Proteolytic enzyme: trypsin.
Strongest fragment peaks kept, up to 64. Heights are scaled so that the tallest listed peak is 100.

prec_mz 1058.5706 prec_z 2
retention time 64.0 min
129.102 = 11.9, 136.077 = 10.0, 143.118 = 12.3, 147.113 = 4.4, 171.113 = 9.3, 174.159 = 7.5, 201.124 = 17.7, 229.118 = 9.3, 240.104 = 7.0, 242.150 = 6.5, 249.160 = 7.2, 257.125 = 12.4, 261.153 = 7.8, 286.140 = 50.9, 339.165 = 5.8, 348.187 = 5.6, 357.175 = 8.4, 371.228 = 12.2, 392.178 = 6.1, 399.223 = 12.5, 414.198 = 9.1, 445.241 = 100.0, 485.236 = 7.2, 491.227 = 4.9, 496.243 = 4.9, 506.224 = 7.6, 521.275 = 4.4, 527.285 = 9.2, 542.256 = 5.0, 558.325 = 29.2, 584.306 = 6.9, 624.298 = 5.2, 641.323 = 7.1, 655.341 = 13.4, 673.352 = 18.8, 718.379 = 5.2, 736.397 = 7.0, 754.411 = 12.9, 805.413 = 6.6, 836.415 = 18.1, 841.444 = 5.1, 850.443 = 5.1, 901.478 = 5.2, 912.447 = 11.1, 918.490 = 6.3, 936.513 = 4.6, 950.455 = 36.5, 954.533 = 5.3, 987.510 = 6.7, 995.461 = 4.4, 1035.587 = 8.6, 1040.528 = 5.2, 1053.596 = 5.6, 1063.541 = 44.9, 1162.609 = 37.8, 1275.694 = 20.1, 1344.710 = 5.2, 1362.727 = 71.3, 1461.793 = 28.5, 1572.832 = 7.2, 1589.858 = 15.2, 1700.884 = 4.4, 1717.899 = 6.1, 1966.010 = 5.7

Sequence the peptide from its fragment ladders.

In neutral form, the 2+ precursor at m/z 1058.5706 has a mass of 2115.127 Da.

y ladder from the C-terminus, baseline water + proton = 19.018:
y1 147.113: +128.095 = K
y2 261.153: +114.040 = N
y3 348.187: +87.034 = S
y4 445.241: +97.054 = P
y5 558.325: +113.084 = L/I
y6 673.352: +115.027 = D
y7 836.415: +163.063 = Y
y8 950.455: +114.040 = N
y9 1063.541: +113.086 = L/I
y10 1162.609: +99.068 = V
y11 1275.694: +113.085 = L/I
y12 1362.727: +87.033 = S
y13 1461.793: +99.066 = V
y14 1589.858: +128.065 = Q
y15 1717.899: +128.041 = Q
Last y ion to MH+: 398.23 = an unread stretch

Reading the b ions from the N-terminus, with a proton (1.007) as the start:
b2 171.113: +170.106 = maybe A + V, or G + L/I; order not shown
b3 286.140: +115.027 = D
b4 399.223: +113.083 = L/I
b5 527.285: +128.062 = Q
b6 655.341: +128.056 = Q
b7 754.411: +99.070 = V
b8 841.444: +87.033 = S
b9 954.533: +113.089 = L/I
b10 1053.596: +99.063 = V

From these steps alone: [gap 170.106]DLQQVSLVLNYDLPSNK. Read L as L or I.

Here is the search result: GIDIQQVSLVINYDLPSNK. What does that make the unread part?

- GI: calculated 170.106, observed 170.106
Peptide mass: 2115.121 Da (calculated).

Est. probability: 99%
Ion assignments: 147.113 [y1 +K], 261.153 [y2 +N], 348.187 [y3 +S], 445.241 [y4 +P], 558.325 [y5 +L], 673.352 [y6 +D], 836.415 [y7 +Y], 950.455 [y8 +N], 1063.541 [y9 +I], 1162.609 [y10 +V], 1275.694 [y11 +L], 1362.727 [y12 +S], 1461.793 [y13 +V], 1589.858 [y14 +Q], 1717.899 [y15 +Q], 171.113 [b2 +GI], 286.140 [b3 +D], 399.223 [b4 +I], 527.285 [b5 +Q], 655.341 [b6 +Q], 754.411 [b7 +V], 841.444 [b8 +S], 954.533 [b9 +L], 1053.596 [b10 +V], 129.102 [y1-H2O], 1344.710 [y12-H2O], 1572.832 [y14-NH3], 1700.884 [y15-NH3], 736.397 [b7-H2O], 936.513 [b9-H2O], 1035.587 [b10-H2O], 143.118 [a2], 371.228 [a4], 201.124 [int SL], 229.118 [int ID], 242.150 [int IQ], 257.125 [int QQ], 357.175 [int DIQ], 485.236 [int DIQQ], 506.224 [int INYD], 136.077 [immonium Y]